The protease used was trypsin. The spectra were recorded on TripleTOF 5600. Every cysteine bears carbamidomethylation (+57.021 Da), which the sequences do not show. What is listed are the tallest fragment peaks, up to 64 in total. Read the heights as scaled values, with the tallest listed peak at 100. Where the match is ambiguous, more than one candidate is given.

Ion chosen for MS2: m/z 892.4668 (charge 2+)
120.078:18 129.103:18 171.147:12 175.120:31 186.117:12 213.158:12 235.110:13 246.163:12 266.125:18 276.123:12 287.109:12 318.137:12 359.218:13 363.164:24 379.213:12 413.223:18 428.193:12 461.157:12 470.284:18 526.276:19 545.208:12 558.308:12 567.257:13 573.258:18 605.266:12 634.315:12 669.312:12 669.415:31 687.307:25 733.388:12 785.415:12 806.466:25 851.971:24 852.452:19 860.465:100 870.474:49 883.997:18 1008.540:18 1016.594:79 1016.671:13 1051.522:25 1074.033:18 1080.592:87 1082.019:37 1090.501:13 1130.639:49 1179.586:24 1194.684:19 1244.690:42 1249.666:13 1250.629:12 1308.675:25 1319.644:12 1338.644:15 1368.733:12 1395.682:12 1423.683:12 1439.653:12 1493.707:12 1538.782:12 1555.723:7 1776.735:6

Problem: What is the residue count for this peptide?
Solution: Number of residues: 16.

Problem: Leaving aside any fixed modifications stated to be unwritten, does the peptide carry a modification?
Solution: Yes, the peptide bears oxidation on M13.

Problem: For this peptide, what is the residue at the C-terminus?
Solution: Arginine (R)

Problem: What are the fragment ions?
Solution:
175.120: y_1
733.388: y_6
870.474: y_7
1080.592: y_9
1308.675: y_11
363.164: b_4
1051.522: b_10
526.276: b_10(2+)
1179.586: b_11
1538.782: b_14
1016.594: y_9-CH4SO
1130.639: y_10-CH4SO
573.258: b_6-NH3
687.307: b_7-NH3
860.465: precursor-CH4SO(2+)

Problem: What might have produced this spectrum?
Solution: AGFSLNNPLHQIM[Oxidation]VAR - almost certain, 99%

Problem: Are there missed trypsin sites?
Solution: The peptide contains none.

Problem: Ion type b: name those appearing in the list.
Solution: b4, b10, b11 and b14.

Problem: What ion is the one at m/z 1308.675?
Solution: Peak m/z 1308.675 -> y_11: the last 11 residues (NNPLHQIMVAR), charge 1+.